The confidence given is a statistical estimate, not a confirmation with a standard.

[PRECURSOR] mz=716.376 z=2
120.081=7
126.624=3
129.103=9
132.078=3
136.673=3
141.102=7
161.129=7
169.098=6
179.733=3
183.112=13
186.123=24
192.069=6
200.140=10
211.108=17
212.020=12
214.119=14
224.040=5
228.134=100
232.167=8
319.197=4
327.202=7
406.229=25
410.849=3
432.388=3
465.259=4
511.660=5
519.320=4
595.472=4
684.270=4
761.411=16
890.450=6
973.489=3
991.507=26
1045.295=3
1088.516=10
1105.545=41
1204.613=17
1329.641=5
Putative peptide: no peptide assigned

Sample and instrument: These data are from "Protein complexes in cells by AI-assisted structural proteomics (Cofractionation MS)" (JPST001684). Origin (species): Bacillus subtilis subsp. subtilis str. 168. Protease for the digest: trypsin. Instrument used: Q Exactive.